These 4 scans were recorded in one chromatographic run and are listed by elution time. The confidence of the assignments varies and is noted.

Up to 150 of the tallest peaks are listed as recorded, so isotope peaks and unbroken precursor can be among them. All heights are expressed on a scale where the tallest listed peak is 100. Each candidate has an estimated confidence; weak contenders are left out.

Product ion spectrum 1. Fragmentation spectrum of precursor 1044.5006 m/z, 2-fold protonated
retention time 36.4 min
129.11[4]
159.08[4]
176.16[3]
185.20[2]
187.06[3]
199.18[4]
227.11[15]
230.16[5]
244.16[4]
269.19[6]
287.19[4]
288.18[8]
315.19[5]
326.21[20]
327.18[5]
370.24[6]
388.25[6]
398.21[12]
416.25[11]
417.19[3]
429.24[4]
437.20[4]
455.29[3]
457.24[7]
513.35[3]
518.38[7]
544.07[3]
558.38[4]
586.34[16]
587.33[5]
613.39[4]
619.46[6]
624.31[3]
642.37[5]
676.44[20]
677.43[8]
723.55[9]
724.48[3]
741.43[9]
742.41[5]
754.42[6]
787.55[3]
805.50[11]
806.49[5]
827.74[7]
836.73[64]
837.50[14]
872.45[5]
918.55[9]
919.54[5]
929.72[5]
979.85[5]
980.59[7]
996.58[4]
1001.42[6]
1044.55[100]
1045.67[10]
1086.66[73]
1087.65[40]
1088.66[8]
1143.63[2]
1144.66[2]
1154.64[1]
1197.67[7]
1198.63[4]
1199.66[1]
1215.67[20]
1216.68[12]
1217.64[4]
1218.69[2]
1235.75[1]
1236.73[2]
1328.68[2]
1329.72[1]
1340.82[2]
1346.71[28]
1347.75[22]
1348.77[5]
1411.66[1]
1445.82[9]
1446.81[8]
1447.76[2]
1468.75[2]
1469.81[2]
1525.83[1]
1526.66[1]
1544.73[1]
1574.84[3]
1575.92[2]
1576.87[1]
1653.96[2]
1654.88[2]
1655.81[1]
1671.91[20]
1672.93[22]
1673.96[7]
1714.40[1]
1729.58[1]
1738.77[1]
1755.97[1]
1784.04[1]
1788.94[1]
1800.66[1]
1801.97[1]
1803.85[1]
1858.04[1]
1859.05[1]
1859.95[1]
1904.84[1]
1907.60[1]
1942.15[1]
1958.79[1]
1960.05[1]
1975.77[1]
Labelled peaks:
518.38: y5+
619.46: y6+
676.44: y7+
805.50: y8+
918.55: y9+
1086.66: y11+
544.07: y11++
1215.67: y12+
1346.71: y13+
1445.82: y14+
1574.84: y15+
1671.91: y16+
836.73: y16++
929.72: y18++
129.11: b2+
230.16: b3+
287.19: b4+
416.25: b5+
513.35: b6+
642.37: b7+
741.43: b8+
872.45: b9+
1001.42: b10+
1468.75: b15+
315.19: y3-H2O+
787.55: y8-H2O+
1197.67: y12-H2O+
1328.68: y13-H2O+
1653.96: y16-H2O+
827.74: y16-H2O++
269.19: b4-H2O+
398.21: b5-H2O+
624.31: b7-H2O+
388.25: a5+
723.55: y14++ or b8-H2O+
417.19: b5+ iso1
677.43: y7+ iso1
742.41: b8+ iso1
806.49: y8+ iso1
919.54: y9+ iso1
1087.65: y11+ iso1
1216.68: y12+ iso1
1347.75: y13+ iso1
1446.81: y14+ iso1
1469.81: b15+ iso1
1575.92: y15+ iso1
1672.93: y16+ iso1
Sequence: GATGEPEVMEPALEGTGKEGK with an M+1 precursor
Confidence: 0.99
Other contenders: none

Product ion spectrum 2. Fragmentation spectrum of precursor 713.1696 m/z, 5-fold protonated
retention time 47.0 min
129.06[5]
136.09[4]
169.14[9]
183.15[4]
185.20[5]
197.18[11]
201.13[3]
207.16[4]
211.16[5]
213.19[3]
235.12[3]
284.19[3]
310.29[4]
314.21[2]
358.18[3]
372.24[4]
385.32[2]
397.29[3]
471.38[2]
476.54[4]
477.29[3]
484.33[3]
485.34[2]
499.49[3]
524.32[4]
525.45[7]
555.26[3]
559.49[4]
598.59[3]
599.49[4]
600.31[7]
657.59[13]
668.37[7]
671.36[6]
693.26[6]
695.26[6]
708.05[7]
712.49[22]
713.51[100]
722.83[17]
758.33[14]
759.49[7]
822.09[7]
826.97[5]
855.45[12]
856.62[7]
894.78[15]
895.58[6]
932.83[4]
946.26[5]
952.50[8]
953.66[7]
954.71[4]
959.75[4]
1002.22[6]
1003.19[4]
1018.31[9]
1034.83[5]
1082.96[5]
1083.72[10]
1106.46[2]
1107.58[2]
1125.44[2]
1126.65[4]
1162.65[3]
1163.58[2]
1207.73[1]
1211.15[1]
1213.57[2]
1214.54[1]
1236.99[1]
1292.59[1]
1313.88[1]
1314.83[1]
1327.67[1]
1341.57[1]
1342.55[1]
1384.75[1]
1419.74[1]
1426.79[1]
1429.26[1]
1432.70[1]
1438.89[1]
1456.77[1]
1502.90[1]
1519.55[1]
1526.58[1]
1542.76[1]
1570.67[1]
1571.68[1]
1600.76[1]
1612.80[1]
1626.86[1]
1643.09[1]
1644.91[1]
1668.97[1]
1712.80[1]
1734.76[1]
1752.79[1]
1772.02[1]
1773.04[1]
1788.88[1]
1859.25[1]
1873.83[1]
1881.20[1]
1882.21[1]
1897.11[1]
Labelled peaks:
372.24: y3+
668.37: y6+
559.49: y10++
1313.88: y12+
657.59: y12++
1384.75: y13+
693.26: y13++
822.09: y15++
1034.83: y19++
1082.96: y20++
722.83: y20+++
1126.65: y21++
826.97: y23+++
1107.58: y32+++
695.26: b7+
1314.83: b26++
129.06: y1-H2O+
1162.65: b12-H2O+
1292.59: b13-NH3+
1213.57: b24-H2O++
Sequence: QLPALDGSLMGPESPPAQEEEAPVSPHKKPAPQK with an M+1 precursor
Confidence: 0.90
Other contenders: none

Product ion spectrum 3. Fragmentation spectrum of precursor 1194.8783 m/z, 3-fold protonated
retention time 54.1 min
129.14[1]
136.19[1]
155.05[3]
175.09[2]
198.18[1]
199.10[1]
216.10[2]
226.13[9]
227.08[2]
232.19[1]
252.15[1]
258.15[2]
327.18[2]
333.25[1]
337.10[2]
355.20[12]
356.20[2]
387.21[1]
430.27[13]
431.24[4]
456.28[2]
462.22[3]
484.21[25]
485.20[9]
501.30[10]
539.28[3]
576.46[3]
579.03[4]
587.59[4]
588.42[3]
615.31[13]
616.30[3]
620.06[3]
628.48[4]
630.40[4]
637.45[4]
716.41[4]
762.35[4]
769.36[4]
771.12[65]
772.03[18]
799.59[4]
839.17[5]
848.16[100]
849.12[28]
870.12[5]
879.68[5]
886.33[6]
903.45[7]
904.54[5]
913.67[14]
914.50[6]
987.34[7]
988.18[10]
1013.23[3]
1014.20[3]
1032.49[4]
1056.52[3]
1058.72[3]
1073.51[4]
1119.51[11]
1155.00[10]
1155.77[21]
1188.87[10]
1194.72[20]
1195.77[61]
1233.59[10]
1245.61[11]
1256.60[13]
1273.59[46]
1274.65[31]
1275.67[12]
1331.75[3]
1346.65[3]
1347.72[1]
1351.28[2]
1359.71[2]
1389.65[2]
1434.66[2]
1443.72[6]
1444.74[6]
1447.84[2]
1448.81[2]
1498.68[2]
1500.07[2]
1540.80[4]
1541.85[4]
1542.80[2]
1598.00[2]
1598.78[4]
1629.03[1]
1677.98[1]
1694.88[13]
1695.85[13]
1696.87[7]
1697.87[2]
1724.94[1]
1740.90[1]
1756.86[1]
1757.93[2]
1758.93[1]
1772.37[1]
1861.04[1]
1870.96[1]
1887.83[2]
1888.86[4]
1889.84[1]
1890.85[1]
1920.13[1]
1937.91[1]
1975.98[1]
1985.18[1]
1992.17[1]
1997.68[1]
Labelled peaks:
430.27: y4+
501.30: y5+
630.40: y6+
903.45: y9+
1032.49: y10+
1119.51: y11+
1233.59: y12+
1346.65: y13+
1443.72: y14+
1540.80: y15+
771.12: y15++
799.59: y16++
1694.88: y17+
848.16: y17++
913.67: y18++
1155.00: y22++
716.41: b6+
1073.51: b9+
1273.59: b11+
637.45: b11++
1498.68: b13+
1887.83: b16+
484.21: y5-NH3+
886.33: y9-NH3+
456.28: b4-NH3+
1056.52: b9-NH3+
1256.60: b11-NH3+
1245.61: a11+
1188.87: precursor-H2O+++
431.24: y4+ iso1
485.20: y5-NH3+ iso1
1274.65: b11+ iso1
1347.72: y13+ iso1
1444.74: y14+ iso1
1541.85: y15+ iso1
1695.85: y17+ iso1
Sequence: QSQESRMPETVPQEEMPGPPLNSESGEEAPTGR with an M+1 precursor
Confidence: 0.99
Other contenders: none

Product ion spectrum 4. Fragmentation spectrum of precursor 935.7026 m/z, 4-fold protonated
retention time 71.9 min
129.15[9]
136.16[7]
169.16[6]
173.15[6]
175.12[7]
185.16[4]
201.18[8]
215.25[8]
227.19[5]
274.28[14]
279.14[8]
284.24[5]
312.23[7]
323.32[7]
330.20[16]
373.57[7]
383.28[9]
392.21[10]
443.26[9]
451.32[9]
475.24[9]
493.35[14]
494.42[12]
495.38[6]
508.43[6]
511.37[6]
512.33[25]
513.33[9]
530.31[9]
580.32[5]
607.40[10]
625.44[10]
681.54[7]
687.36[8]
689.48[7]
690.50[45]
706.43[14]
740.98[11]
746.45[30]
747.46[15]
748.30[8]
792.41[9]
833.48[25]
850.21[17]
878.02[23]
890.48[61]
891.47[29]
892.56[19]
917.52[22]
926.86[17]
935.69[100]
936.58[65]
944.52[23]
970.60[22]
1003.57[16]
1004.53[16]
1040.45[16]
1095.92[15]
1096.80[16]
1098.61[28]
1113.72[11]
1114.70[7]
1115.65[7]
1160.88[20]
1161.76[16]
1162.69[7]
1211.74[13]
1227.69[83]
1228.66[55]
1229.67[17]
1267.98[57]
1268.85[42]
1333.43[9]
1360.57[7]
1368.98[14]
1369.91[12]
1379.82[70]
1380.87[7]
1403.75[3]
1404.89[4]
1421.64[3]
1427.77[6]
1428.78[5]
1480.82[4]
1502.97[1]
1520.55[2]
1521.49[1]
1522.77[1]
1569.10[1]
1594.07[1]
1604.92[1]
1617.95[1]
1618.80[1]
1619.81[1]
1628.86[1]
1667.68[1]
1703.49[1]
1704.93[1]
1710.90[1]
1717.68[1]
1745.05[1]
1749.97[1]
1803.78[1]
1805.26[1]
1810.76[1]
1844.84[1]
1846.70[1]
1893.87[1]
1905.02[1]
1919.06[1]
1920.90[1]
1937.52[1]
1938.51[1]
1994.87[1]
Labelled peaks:
175.12: y1+
274.28: y2+
746.45: y6+
833.48: y7+
890.48: y8+
1003.57: y9+
1098.61: y21++
917.52: b8+
1113.72: b10+
1160.88: b22++
1267.98: b24++
1333.43: b25++
1368.98: b26++
689.48: a6+
747.46: y6+ iso1
891.47: y8+ iso1
1114.70: b10+ iso1
Sequence: KEMQVTEAPVTQEAVNGHGALEVDMALGSPEMDVR with an M+1 precursor
Confidence: 0.60
Other contenders: KEMQVTEAPVTQEAVN(deam)GHGALEVDMALGSPEMDVR - 0.30
Deamidation and a 13C precursor both add about 1 Da.

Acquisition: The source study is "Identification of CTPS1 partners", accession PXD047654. The sample was obtained from Homo sapiens. Sample details: strain: HEK293T; material: cells; extract: GFP-Trap immunoprecipitate, on-bead tryptic digest. Protease used: trypsin. Which instrument and fragmentation? Orbitrap Fusion and HCD. Low-resolution MS/MS; allow 0.5 m/z on fragment masses.